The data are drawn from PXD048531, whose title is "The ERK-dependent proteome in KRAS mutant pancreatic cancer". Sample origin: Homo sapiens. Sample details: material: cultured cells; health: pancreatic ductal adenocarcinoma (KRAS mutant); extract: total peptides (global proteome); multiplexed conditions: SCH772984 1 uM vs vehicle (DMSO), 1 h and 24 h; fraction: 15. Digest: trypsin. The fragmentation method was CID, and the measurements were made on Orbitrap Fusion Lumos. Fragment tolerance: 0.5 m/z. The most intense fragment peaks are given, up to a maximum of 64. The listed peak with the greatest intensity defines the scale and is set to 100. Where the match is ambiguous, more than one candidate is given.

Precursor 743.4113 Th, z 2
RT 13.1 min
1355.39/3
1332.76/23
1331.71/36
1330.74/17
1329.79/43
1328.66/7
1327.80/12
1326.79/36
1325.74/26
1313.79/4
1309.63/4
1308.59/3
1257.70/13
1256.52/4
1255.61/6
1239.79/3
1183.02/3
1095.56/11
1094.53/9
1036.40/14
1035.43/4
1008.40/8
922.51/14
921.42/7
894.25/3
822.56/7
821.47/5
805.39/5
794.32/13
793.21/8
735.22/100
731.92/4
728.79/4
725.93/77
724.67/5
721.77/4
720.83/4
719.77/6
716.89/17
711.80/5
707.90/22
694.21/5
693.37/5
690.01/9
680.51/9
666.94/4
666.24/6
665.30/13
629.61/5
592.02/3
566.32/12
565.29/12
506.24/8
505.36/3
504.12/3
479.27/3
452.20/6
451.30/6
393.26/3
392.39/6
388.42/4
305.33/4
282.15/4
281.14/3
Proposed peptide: [TMTpro]-SSGEQQNK[TMTpro]
How sure: 0.98
Not ruled out: none close
Mods: a TMTpro tag on the N-terminus and a TMTpro tag on K8; Formula: C49[13C]14H106N14[15N]4O22; Calculated monoisotopic mass: 1484.8080 Da; Matched intensity: 24%; Cleavages seen: 6 of 7; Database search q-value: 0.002; Protein match: Death domain-associated protein 6 (DAXX, Q9UER7); Taxon: Homo sapiens
Annotation:
1355.39/3 <unknown>
1332.76/23 <unknown>
1331.71/36 <unknown>
1330.74/17 <unknown>
1329.79/43 <unknown>
1328.66/7 <unknown>
1327.80/12 <unknown>
1326.79/36 <unknown>
1325.74/26 <unknown>
1313.79/4 <unknown>
1309.63/4 <unknown>
1308.59/3 <unknown>
1257.70/13 <unknown>
1256.52/4 <unknown>
1255.61/6 <unknown>
1239.79/3 <unknown>
1183.02/3 <unknown>
1095.56/11 <unknown>
1094.53/9 <y7>
1036.40/14 <unknown>
1035.43/4 <b7>
1008.40/8 <unknown>
922.51/14 <unknown>
921.42/7 <b6>
894.25/3 <unknown>
822.56/7 <unknown>
821.47/5 <y4>
805.39/5 <unknown>
794.32/13 <unknown>
793.21/8 <b5>
735.22/100 <precursor-NH3++>
731.92/4 <unknown>
728.79/4 <unknown>
725.93/77 <unknown>
724.67/5 <unknown>
721.77/4 <unknown>
720.83/4 <unknown>
719.77/6 <unknown>
716.89/17 <unknown>
711.80/5 <unknown>
707.90/22 <unknown>
694.21/5 <unknown>
693.37/5 <y3>
690.01/9 <unknown>
680.51/9 <unknown>
666.94/4 <unknown>
666.24/6 <b4 13C>
665.30/13 <b4>
629.61/5 <unknown>
592.02/3 <unknown>
566.32/12 <unknown>
565.29/12 <y2>
506.24/8 <unknown>
505.36/3 <unknown>
504.12/3 <unknown>
479.27/3 <b2>
452.20/6 <unknown>
451.30/6 <unknown>
393.26/3 <unknown>
392.39/6 <b1>
388.42/4 <unknown>
305.33/4 <unknown>
282.15/4 <unknown>
281.14/3 <unknown>